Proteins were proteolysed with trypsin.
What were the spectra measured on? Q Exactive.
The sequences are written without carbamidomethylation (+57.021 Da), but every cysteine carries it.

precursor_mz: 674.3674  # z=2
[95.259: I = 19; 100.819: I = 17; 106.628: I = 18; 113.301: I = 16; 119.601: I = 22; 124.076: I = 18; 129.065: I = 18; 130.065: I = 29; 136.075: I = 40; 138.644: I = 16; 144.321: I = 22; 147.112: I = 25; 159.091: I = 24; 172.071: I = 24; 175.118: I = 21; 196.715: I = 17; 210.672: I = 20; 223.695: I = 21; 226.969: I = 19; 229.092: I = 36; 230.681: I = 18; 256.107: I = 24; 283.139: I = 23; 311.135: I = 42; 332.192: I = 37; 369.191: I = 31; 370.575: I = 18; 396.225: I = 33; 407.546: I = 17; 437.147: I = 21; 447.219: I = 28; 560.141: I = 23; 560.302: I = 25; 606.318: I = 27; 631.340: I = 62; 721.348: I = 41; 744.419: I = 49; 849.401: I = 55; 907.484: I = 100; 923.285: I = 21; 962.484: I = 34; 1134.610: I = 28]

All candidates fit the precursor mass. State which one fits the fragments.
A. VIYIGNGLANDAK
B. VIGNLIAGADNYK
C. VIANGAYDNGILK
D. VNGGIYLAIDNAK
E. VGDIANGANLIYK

Answer: D

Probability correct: 99%
Peak assignments:
- 136.08: imm Y
- 147.11: y1
- 229.09: NGG internal
- 311.14: b4-NH3
- 332.19: y3
- 447.22: y4
- 560.30: y5
- 631.34: y6
- 744.42: y7
- 907.48: y8
- 1134.61: y11